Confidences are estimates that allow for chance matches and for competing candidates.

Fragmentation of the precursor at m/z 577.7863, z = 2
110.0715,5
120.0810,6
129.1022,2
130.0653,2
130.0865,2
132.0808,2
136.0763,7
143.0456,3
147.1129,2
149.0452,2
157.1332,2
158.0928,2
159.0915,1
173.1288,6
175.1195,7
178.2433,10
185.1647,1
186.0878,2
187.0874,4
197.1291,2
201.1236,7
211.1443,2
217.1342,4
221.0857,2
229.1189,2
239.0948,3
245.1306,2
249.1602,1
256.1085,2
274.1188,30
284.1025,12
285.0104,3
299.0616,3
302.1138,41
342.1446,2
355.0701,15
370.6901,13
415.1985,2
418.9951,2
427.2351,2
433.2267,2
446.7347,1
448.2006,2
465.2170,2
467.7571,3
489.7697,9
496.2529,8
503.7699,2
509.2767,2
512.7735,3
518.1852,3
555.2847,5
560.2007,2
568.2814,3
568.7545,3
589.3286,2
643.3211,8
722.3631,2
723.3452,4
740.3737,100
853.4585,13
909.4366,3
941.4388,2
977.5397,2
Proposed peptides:
1. DWLPFGYTR (almost certain, 99%)
Modified residues: none
Formula: C56H75N13O14
Precursor error: +2.1 ppm
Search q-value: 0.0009
Order not fixed by the main ion series: D1-W2, G6-T8
Explained peaks: y1 +R = 175.1195, y4 +GYT = 496.2529, y5 +F = 643.3211, y6 +P = 740.3737, y6(2+) = 370.6901, y7 +L = 853.4585, y7(2+) = 427.2351, b2 +DW = 302.1138, b3 +L = 415.1985, y1-NH3 = 158.0928, y6-H2O = 722.3631, y6-NH3 = 723.3452, b2-H2O = 284.1025, a2 = 274.1188, int. LP = 211.1443, int. PF-CO = 217.1342, int. PF = 245.1306, int. PFGY = 465.2170, F immonium = 120.0810, Y immonium = 136.0763, W immonium = 159.0915

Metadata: The biological material was derived from Moorella thermoacetica ATCC 39073. Experimental condition: strain: ATCC 39073. Cleavage enzyme: trypsin. Mass spectrometer Orbitrap Fusion Lumos, fragmentation HCD.